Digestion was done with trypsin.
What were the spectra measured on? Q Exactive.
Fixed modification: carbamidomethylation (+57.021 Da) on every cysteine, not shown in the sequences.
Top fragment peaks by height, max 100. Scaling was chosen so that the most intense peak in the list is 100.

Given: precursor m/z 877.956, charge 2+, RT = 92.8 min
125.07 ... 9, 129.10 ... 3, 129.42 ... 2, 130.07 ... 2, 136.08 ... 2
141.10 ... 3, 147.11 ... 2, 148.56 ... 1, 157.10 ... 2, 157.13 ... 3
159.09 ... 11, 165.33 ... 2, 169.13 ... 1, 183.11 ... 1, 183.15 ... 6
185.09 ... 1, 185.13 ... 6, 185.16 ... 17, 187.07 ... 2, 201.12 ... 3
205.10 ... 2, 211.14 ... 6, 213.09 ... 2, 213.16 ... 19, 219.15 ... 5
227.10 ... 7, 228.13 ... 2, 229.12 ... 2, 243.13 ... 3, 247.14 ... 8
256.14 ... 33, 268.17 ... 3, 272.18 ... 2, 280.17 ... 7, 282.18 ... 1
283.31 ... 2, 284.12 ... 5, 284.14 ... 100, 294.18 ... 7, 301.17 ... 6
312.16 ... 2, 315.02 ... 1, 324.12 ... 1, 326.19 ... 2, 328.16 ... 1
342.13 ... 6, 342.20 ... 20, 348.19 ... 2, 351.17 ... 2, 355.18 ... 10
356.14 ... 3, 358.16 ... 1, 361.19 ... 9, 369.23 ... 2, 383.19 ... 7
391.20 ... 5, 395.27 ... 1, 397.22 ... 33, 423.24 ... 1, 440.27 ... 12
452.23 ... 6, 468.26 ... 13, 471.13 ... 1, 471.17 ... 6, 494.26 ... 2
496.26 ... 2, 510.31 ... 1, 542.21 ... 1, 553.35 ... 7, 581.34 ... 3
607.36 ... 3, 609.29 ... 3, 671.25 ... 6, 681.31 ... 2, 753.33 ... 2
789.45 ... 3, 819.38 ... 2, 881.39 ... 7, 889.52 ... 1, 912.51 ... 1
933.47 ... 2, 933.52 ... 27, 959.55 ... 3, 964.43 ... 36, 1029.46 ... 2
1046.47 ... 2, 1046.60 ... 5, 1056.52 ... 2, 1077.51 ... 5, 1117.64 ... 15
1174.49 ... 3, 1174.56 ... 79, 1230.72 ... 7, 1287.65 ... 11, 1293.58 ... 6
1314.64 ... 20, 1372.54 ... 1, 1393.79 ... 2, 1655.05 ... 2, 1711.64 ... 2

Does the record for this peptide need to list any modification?
Modifications to report: none.

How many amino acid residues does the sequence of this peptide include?
It has 15 residues.

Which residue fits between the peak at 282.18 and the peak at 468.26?
The spacing comes out at 186.08. That corresponds to tryptophan (W), residue mass 186.08.

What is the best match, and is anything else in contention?
#1 IAPWLPLPEEDAEFK (0.99)

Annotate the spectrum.
m/z 147.11: y1
m/z 294.18: y2
m/z 494.26: y4
m/z 609.29: y5
m/z 964.43: y8
m/z 1077.51: y9
m/z 1174.56: y10
m/z 1287.65: y11
m/z 185.13: b2
m/z 282.18: b3
m/z 468.26: b4
m/z 581.34: b5
m/z 129.10: y1-H2O
m/z 157.13: a2
m/z 440.27: a4
m/z 553.35: a5
m/z 355.18: int(APW)
m/z 356.14: int(PEE)
m/z 397.22: int(PWL)
m/z 471.17: int(PEED)
m/z 510.31: int(WLPL)
m/z 542.21: int(PEEDA)
m/z 607.36: int(PWLPL)
m/z 671.25: int(PEEDAE)
m/z 681.31: int(PLPEED)
m/z 159.09: immonium W

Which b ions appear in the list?
b2, b3, b4 and b5.

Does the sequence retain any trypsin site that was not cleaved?
None.

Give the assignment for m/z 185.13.
The peak at m/z 185.13 is assigned to b2, which represents the first 2 residues (IA), charge 1+.

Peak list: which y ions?
y1, y2, y4, y5, y8, y9, y10 and y11.